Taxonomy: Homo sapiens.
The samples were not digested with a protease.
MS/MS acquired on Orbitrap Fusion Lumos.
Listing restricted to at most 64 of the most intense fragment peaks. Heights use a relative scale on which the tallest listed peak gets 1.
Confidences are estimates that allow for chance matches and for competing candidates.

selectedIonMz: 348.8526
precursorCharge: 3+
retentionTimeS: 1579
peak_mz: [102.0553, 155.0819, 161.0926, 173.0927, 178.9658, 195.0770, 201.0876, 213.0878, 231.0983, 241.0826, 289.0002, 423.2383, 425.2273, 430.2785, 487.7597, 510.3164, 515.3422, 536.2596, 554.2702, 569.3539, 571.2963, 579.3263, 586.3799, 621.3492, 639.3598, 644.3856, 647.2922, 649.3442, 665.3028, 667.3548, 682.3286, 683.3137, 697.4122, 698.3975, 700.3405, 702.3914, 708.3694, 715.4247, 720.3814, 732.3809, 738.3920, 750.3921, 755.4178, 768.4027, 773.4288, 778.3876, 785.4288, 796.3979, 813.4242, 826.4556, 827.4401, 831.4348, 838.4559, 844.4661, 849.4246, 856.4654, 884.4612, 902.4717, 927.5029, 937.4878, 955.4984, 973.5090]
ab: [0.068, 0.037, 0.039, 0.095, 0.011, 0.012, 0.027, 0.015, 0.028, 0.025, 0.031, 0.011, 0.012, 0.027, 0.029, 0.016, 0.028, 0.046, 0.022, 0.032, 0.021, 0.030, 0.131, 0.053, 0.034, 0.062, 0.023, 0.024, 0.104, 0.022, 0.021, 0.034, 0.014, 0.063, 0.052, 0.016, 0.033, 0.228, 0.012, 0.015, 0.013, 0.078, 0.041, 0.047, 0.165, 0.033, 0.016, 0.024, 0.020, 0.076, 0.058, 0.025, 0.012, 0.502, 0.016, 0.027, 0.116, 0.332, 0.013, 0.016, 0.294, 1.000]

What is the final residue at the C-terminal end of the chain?
Alanine, i.e. A.

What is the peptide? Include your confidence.
AEEERRIAA (prob. 99%)

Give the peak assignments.
y8 (973.5090); y7 (844.4661); b8 (955.4984); y6 (715.4247); y5 (586.3799); b7 (884.4612); a2 (173.0927); y7-H2O (826.4556); imm(E) (102.0553); y6-NH3 (698.3975); y7-NH3 (827.4401); y2 (161.0926); y5-NH3 (569.3539); a7 (856.4654); b2 (201.0876); y4 (430.2785); internal EERR (571.2963); b8-H2O (937.4878); y6-H2O (697.4122); a8 (927.5029)

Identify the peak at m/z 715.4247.
m/z 715.4247 corresponds to y6, i.e. the last 6 residues (ERRIAA), charge 1+.

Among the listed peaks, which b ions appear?
b2, b7 and b8.

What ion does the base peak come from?
m/z 973.5090: y8, the last 8 residues (EEERRIAA), charge 1+.

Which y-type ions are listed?
y2, y4, y5, y6, y7 and y8.